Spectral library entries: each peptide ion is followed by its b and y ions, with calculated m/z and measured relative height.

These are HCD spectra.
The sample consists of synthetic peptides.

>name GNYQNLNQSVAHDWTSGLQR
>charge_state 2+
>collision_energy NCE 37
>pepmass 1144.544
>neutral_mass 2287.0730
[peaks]
172.07:26.10% <b2>
175.12:50.20% <y1>
303.18:20.48% <y2>
335.14:22.17% <b3>
473.28:15.11% <y4>
560.32:26.95% <y5>
661.36:31.25% <y6>
847.44:100.00% <y7>
962.47:34.96% <y8>
1099.53:43.85% <y9>
1170.57:58.11% <y10>
1269.63:18.20% <y11>
1356.67:34.35% <y12>
1484.72:15.09% <y13>
1598.77:20.25% <y14>
END

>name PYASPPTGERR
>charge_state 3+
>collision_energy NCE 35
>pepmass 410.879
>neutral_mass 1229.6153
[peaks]
175.12:78.42% <y1>
261.12:15.22% <b2>
331.22:18.40% <y2>
332.16:7.97% <b3>
358.20:21.57% <y6^2+>
406.72:76.42% <y7^2+>
450.24:46.44% <y8^2+>
485.76:89.60% <y9^2+>
567.29:100.00% <y10^2+>
715.38:21.98% <y6>
812.44:10.58% <y7>
END

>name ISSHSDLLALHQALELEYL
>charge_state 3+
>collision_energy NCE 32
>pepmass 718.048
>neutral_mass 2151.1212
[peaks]
132.10:24.50% <y1>
201.12:4.58% <b2>
295.17:52.00% <y2>
512.25:2.03% <b5>
587.81:7.71% <b11^2+>
627.27:9.29% <b6>
651.84:30.13% <b12^2+>
687.36:54.74% <b13^2+>
740.36:9.49% <b7>
743.90:32.79% <b14^2+>
808.43:100.00% <b15^2+>
853.44:8.84% <b8>
864.97:24.85% <b16^2+>
924.48:11.38% <b9>
929.49:22.55% <b17^2+>
1037.56:11.28% <b10>
1174.62:7.48% <b11>
1302.68:3.56% <b12>
END

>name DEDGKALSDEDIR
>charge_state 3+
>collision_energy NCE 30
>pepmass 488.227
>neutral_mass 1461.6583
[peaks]
175.12:15.69% <y1>
245.08:41.28% <b2>
288.20:100.00% <y2>
324.15:1.16% <y5^2+>
360.10:6.46% <b3>
367.67:1.01% <y6^2+>
403.23:20.59% <y3>
417.13:1.27% <b4>
523.78:6.16% <y9^2+>
532.27:28.03% <y4>
545.22:1.53% <b5>
552.29:18.77% <y10^2+>
609.80:48.32% <y11^2+>
616.26:11.33% <b6>
647.30:32.08% <y5>
674.32:1.66% <y12^2+>
729.34:7.14% <b7>
734.33:59.86% <y6>
816.37:6.47% <b8>
847.42:31.86% <y7>
918.45:46.61% <y8>
931.40:10.54% <b9>
END

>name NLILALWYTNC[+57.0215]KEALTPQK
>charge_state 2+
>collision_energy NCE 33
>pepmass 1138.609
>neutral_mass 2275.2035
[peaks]
147.11:1.73% <y1>
228.13:71.29% <b2>
275.17:7.04% <y2>
341.22:100.00% <b3>
372.22:97.85% <y3>
454.30:34.55% <b4>
473.27:26.59% <y4>
525.34:59.18% <b5>
586.36:5.27% <y5>
638.42:22.57% <b6>
645.33:1.34% <y11^2+>
657.39:13.68% <y6>
726.86:3.78% <y12^2+>
786.44:7.90% <y7>
819.90:6.66% <y13^2+>
824.50:11.96% <b7>
876.44:6.42% <y14^2+>
911.96:7.24% <y15^2+>
914.53:4.39% <y8>
968.50:5.77% <y16^2+>
987.57:5.24% <b8>
1025.05:3.86% <y17^2+>
1074.56:8.10% <y9>
1188.60:10.71% <y10>
1289.65:26.49% <y11>
1452.72:30.05% <y12>
1638.79:16.50% <y13>
1751.88:4.29% <y14>
1822.92:2.52% <y15>
END

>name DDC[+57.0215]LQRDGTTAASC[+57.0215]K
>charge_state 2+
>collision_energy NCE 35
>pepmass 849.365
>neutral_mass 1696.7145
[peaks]
147.11:44.92% <y1>
231.06:5.20% <b2>
307.14:100.00% <y2>
391.09:36.62% <b3>
394.18:83.40% <y3>
465.21:38.40% <y4>
504.18:7.89% <b4>
531.22:3.16% <b9^2+>
536.25:18.40% <y5>
581.74:3.23% <b10^2+>
617.26:2.51% <b11^2+>
632.23:3.31% <b5>
637.30:10.14% <y6>
654.32:3.35% <y12^2+>
734.34:35.42% <y13^2+>
788.34:14.22% <b6>
791.85:21.58% <y14^2+>
795.37:16.82% <y8>
903.36:22.49% <b7>
910.39:6.66% <y9>
960.38:6.55% <b8>
1061.43:11.34% <b9>
1066.49:7.07% <y10>
1162.48:13.67% <b10>
1194.55:5.82% <y11>
1233.52:21.25% <b11>
1304.55:19.74% <b12>
1391.59:16.33% <b13>
END